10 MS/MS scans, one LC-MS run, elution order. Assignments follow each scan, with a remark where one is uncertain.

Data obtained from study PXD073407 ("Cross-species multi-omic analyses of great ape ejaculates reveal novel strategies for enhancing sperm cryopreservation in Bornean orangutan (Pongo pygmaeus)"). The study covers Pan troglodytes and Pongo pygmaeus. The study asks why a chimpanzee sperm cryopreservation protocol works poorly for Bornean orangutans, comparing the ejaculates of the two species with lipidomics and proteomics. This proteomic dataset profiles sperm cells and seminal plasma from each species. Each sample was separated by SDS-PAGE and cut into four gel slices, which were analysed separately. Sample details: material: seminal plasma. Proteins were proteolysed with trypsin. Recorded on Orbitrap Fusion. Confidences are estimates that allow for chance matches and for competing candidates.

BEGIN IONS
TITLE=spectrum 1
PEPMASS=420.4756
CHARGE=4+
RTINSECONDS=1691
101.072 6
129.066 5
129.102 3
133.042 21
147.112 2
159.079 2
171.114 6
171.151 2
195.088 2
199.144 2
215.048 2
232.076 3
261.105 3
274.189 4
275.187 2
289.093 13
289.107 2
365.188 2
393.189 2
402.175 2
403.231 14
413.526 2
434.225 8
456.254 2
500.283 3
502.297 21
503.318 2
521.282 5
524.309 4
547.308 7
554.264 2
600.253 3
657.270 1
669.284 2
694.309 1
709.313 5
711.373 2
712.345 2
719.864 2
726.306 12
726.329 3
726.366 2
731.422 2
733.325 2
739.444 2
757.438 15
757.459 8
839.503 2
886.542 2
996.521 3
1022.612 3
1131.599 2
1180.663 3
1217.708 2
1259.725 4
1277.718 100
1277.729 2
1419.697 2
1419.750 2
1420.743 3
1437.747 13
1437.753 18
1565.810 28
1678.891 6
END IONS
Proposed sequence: IGAC(+57.02)PSAHKPLLGTEK
Probability: 0.99
Formula: C73H123N21O22S
Precursor mass error: -8.3 ppm
Backbone bonds with an ion: 10 of 15
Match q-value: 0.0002
Peak labels:
- y12, 1277.72
- y15, 1565.81
- Imm-C(cam), 133.04
- y13, 1437.75
- y7, 757.44
- y4, 434.23
- y5, 547.31
- parent, 1678.89
- b2, 171.11
- GA-CO internal, 101.07
- GA internal, 129.07
- PSAHK internal, 521.28
- y12-H2O, 1259.73
- y13-NH3, 1420.74
- AC(+57.02) internal, 232.08
- y11, 1180.66
- y9, 1022.61
- y1-H2O, 129.10
- y1, 147.11
- y13-H2O, 1419.75
- y7-H2O, 739.44
- PSAH internal, 393.19
- b4, 402.18

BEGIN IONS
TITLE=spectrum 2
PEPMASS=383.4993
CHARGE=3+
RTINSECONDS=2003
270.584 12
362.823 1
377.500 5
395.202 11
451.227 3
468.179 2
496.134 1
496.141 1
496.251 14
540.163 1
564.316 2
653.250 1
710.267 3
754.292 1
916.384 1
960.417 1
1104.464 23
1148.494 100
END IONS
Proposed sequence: unidentified

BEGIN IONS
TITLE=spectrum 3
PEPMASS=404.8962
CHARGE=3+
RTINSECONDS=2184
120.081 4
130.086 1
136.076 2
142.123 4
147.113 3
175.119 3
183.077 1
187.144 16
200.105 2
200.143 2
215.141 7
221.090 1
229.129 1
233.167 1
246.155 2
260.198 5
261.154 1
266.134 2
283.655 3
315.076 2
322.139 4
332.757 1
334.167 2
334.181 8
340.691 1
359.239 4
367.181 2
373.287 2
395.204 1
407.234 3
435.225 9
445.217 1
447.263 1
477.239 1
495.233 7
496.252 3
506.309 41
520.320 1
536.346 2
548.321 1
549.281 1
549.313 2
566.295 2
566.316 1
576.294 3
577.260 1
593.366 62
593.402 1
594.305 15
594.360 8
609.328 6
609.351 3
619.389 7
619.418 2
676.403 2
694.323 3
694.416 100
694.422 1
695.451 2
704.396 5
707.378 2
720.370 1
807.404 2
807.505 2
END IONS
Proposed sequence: GAHTQVIFLAR
Probability: 0.99
Formula: C55H89N17O14
Precursor mass error: -8.8 ppm
Backbone bonds with an ion: 6 of 10
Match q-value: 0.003
Protein: Lysosomal alpha-glucosidase (GAA, A0A8I3B3T3)
Protein's organism: Pan troglodytes
Peak labels:
- y4, 506.31
- b6, 594.31
- y5, 619.39
- b5, 495.23
- y3, 359.24
- Imm-F, 120.08
- y1, 175.12
- b6-H2O, 576.29
- y2, 246.16
- b7, 707.38
- y2-NH3, 229.13
Further peaks fit a co-eluting peptide: ITGYIIK, 2+, precursor 404.25. Ions: y1 147.11, y2 260.20, b4 435.23, y4 536.35, y5 593.37, y6 694.42

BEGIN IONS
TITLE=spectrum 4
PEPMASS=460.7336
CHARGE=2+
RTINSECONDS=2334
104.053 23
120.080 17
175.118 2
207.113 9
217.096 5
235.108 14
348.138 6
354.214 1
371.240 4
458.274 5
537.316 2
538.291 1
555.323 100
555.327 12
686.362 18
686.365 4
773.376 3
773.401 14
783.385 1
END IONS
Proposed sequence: FSMPSPVR
Probability: 0.99
Formula: C41H65N11O11S
Precursor mass error: -6.4 ppm
Backbone bonds with an ion: 6 of 7
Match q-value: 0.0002
Peak labels:
- Imm-M, 104.05
- Imm-F, 120.08
- y7, 773.40
- b2, 235.11
- y5, 555.33
- a2, 207.11
- b3-H2O, 348.14
- b2-H2O, 217.10
- y4, 458.27
- y6, 686.37
- y3, 371.24
- y5-H2O, 537.32
- y1, 175.12
- y3-NH3, 354.21
- y5-NH3, 538.29

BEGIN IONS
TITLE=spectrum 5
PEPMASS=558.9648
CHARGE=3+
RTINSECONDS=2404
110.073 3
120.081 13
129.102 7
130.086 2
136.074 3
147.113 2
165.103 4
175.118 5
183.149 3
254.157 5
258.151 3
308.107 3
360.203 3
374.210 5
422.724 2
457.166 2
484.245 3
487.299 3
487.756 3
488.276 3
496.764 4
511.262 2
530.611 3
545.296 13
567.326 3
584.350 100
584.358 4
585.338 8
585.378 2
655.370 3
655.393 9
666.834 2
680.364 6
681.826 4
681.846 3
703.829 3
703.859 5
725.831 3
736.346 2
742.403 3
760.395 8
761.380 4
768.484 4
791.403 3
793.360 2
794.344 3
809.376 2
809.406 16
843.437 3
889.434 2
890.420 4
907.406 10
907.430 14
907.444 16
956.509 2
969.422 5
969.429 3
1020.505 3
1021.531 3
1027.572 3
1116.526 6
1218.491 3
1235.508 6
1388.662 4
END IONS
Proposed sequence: LLHSPPDM(+15.99)LAPLAQR
Probability: 0.99
Formula: C74H123N21O21S
Precursor mass error: -11.8 ppm
Backbone bonds with an ion: 7 of 14
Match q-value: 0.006
Peak labels:
- y5, 584.35
- b8, 907.43
- y6, 655.39
- b7, 760.40
- y3, 374.21
- y1, 175.12
- y7, 768.48
- y4, 487.30
- y5-NH3, 567.33
- Imm-H, 110.07
- b7-H2O, 742.40
- b8-CH4SO, 843.44
- b9, 1020.51
- b8-H2O, 889.43

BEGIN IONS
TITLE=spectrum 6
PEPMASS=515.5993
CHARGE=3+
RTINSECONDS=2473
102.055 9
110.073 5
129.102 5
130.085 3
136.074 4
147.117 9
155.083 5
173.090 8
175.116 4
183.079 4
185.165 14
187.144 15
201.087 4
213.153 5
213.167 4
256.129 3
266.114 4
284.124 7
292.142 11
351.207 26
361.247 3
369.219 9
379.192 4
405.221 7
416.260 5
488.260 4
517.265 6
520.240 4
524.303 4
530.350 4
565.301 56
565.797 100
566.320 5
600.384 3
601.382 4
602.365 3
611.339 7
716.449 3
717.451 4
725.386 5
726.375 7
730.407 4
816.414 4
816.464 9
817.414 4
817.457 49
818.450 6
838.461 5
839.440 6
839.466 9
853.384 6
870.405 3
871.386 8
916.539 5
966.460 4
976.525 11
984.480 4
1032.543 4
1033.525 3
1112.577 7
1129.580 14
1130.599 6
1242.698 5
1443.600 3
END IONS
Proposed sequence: unidentified

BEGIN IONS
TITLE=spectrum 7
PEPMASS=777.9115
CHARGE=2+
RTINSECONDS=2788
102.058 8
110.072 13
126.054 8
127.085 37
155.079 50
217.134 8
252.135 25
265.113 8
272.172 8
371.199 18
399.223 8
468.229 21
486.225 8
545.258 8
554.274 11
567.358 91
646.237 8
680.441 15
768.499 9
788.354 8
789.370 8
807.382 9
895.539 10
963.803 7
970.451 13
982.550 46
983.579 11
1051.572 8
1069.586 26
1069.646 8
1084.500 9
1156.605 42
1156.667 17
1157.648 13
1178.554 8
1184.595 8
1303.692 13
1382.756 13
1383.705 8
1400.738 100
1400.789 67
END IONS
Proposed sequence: GPPFSSSQSIPVVPR
Probability: 0.99
Formula: C70H111N19O21
Precursor mass error: -7.5 ppm
Backbone bonds with an ion: 11 of 14
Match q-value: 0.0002
Peak labels:
- y13, 1400.74
- y5, 567.36
- b2, 155.08
- y9, 982.55
- y11, 1156.61
- a2, 127.09
- y10, 1069.59
- b3, 252.14
- b5-H2O, 468.23
- y6, 680.44
- b10-H2O, 970.45
- y12, 1303.69
- y13-H2O, 1382.76
- y8, 895.54
- b8, 788.35
- y2, 272.17
- b5, 486.23
- y10-H2O, 1051.57
- b12, 1184.60
- y13-NH3, 1383.71

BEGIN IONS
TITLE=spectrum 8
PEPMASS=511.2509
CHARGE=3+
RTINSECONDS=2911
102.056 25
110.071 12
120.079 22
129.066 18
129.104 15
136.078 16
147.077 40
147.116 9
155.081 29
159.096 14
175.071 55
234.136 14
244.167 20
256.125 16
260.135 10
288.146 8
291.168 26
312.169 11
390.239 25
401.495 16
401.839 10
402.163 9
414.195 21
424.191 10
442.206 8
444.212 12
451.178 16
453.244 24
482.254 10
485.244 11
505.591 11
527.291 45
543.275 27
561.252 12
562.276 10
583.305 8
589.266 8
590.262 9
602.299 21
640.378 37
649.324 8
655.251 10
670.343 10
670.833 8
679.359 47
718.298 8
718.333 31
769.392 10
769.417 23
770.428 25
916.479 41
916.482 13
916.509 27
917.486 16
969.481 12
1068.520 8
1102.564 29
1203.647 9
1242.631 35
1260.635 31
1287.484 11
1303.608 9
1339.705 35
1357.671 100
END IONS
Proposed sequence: SSPGTWFEIHVGSK
Probability: 0.99
Formula: C70H102N18O21
Precursor mass error: -10.3 ppm
Backbone bonds with an ion: 9 of 13
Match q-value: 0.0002
Peak labels:
- y12, 1357.67
- b2, 175.07
- y12^2+, 679.36
- y5, 527.29
- a2, 147.08
- y6, 640.38
- y12-H2O, 1339.71
- y11-H2O, 1242.63
- y11, 1260.64
- PG internal, 155.08
- y9, 1102.56
- y9-NH3^2+, 543.28
- y3, 291.17
- Imm-E, 102.06
- y4, 390.24
- y7, 769.42
- Imm-F, 120.08
- y8, 916.48
- Imm-H, 110.07
- y12-H2O^2+, 670.34
- PGTW internal, 442.21
- y12-NH3^2+, 670.83

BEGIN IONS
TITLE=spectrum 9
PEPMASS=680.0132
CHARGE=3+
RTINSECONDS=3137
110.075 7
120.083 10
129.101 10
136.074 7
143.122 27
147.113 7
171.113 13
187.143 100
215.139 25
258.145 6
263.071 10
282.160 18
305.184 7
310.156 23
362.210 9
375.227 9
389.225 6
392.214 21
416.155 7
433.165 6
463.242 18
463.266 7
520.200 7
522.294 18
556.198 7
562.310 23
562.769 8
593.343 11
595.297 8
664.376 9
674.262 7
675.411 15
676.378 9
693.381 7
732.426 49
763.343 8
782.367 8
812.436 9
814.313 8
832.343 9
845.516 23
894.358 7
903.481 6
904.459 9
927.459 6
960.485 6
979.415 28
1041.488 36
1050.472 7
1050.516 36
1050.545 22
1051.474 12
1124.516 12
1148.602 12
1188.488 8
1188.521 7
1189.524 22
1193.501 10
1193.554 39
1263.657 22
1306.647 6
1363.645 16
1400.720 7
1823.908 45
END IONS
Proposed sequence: TIFLYHDSTDIGLVASGTK
Probability: 0.99
Formula: C92H144N22O30
Precursor mass error: -11.8 ppm
Backbone bonds with an ion: 13 of 18
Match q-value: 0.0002
Peak labels:
- a2, 187.14
- y8, 732.43
- y17, 1823.91
- b10, 1193.55
- b2, 215.14
- y9, 845.52
- y6, 562.31
- y13, 1263.66
- y4, 392.21
- y5, 463.24
- y11-H2O^2+, 522.29
- b12, 1363.65
- y7, 675.41
- IG internal, 171.11
- y12, 1148.60
- Imm-F, 120.08
- y1-H2O, 129.10
- b3, 362.21
- Imm-Y, 136.07
- y1, 147.11
- y3, 305.18
- YHD internal, 416.16
- y14, 1400.72
- VAS internal, 258.15
- b11, 1306.65
- y18-NH3^2+, 960.49

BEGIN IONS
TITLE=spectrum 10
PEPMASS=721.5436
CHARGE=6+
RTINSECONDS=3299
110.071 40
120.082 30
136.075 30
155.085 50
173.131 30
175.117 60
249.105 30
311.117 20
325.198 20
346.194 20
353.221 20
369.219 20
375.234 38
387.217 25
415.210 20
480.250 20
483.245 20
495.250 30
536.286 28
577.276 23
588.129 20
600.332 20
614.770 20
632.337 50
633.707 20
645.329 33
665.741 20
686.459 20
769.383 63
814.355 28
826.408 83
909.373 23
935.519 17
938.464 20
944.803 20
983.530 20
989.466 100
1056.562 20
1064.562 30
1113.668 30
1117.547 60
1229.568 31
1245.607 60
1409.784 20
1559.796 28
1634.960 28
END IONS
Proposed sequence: EATIPGHLNSYTIKGLKPGVVYEGQLISIQQYGHQEVTR
Probability: 0.60
Peak labels:
- y8, 989.47
- y7, 826.41
- y6, 769.38
- y9, 1117.55
- y1, 175.12
- y10, 1245.61
- y5, 632.34
- Imm-H, 110.07
- y3, 375.23
- Imm-Y, 136.08
- y8^2+, 495.25